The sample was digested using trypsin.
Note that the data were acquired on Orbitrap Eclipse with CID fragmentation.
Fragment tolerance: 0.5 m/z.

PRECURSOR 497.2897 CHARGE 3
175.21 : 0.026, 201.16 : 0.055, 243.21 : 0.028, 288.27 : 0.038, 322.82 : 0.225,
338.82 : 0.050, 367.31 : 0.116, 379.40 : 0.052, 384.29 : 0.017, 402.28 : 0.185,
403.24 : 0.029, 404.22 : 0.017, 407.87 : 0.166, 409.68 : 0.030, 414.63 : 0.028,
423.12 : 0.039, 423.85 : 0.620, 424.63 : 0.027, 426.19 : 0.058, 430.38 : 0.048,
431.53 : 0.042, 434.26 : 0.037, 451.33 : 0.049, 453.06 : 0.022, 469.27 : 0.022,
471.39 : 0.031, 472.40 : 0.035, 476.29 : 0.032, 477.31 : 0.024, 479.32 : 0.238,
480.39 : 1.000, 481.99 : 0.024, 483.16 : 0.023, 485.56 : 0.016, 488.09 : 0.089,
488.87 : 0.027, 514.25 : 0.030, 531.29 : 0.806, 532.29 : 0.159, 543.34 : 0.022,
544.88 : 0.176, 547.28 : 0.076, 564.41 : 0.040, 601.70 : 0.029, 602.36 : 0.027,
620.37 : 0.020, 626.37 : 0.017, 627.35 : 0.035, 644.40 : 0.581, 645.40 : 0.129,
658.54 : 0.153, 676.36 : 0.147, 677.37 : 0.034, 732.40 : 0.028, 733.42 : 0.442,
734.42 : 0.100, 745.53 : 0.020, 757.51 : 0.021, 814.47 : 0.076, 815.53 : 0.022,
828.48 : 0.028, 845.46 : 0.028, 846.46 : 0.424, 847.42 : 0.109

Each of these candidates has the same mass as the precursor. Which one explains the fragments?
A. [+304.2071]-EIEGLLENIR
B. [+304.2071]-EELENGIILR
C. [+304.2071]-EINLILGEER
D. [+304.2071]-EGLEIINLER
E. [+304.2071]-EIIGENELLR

Option A, [+304.2071]-EIEGLLENIR.

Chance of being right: 99%
Fragment ions:
- 175.21: y1
- 288.27: y2
- 322.82: y5^2
- 367.31: b4^2
- 379.40: y6^2
- 402.28: y3
- 403.24: y3 M+1
- 407.87: y7^2
- 423.85: b5^2
- 434.26: b1
- 472.40: y8^2
- 480.39: b6^2
- 514.25: y4-NH3
- 531.29: y4
- 532.29: y4 M+1
- 544.88: b7^2
- 547.28: b2
- 644.40: y5
- 645.40: y5 M+1
- 658.54: b9^2
- 676.36: b3
- 677.37: b3 M+1
- 733.42: b4
- 734.42: b4 M+1
- 757.51: y6
- 814.47: y7
- 815.53: y7 M+1
- 828.48: b5-H2O
- 846.46: b5
- 847.42: b5 M+1